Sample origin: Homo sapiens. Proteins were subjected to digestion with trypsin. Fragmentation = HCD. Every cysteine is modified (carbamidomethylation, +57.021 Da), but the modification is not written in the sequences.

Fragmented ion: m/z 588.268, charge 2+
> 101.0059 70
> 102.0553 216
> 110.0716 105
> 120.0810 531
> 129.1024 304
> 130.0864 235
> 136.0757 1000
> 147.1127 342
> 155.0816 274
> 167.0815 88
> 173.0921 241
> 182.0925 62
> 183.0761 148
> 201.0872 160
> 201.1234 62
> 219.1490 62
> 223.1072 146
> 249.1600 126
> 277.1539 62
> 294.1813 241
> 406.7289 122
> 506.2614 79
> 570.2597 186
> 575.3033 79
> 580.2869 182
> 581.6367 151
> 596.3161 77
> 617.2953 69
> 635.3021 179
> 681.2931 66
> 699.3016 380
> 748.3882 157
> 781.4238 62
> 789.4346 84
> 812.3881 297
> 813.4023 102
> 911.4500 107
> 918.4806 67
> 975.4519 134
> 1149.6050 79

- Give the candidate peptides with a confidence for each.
  1) EAYLEM[+15.9949]EFK, probability 99%

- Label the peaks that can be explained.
  102.0553 = a1, 120.0810 = immonium F, 129.1024 = y1-18, 130.0864 = y1-17, 136.0757 = immonium Y, 147.1127 = y1, 173.0921 = a2, 183.0761 = b2-18, 201.0872 = b2, 277.1539 = y2-17, 294.1813 = y2, 506.2614 = y4-64, 570.2597 = y4, 635.3021 = y5-64, 681.2931 = y5-18, 699.3016 = y5, 748.3882 = y6-64, 812.3881 = y6, 911.4500 = y7-64, 975.4519 = y7

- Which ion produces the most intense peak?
  mz=136.0757; ion=immonium Y; description=the immonium ion of tyrosine